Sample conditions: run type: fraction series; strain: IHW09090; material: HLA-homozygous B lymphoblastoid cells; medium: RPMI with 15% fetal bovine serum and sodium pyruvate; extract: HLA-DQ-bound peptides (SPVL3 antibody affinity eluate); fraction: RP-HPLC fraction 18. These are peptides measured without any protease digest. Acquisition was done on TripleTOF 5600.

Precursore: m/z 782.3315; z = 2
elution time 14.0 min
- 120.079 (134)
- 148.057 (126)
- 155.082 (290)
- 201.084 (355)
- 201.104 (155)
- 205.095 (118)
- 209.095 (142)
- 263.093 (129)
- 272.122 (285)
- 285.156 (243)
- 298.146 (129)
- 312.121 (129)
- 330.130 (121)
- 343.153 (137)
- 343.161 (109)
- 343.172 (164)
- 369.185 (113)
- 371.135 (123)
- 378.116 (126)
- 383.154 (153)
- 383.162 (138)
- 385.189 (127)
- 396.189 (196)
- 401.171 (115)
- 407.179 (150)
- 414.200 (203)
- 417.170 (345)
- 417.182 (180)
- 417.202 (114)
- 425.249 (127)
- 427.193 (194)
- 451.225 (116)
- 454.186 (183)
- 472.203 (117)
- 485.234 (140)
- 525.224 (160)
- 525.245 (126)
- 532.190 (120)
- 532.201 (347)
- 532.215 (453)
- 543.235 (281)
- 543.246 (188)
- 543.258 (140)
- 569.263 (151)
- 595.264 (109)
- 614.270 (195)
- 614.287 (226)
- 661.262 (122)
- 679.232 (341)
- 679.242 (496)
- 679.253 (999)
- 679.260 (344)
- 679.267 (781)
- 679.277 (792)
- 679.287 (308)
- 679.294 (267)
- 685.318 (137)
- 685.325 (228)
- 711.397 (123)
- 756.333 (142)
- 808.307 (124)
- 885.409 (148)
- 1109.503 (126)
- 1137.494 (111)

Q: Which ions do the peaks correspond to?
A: 120.079 immonium F, 201.084 b(2), 312.121 b(3)-18, 330.130 b(3), 378.116 y(3), 383.154 b(4)-18, 401.171 b(4), 454.186 b(5)-18, 472.203 b(5), 525.224 b(6)-18, 543.246 b(6), 614.270 b(7), 679.260 y(6), 685.318 b(8), 808.307 y(7), 885.409 b(10)

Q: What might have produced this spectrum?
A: EAEAAAAAAEPGFDDE
P(correct): 99%

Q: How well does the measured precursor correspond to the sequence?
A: The theoretical m/z is 782.3259, which gives an error of +7.1 ppm.

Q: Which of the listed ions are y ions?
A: y3, y6 and y7.

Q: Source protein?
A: E3 ubiquitin-protein ligase RNF19B (RNF19B, Q6ZMZ0), residues 89 to 104.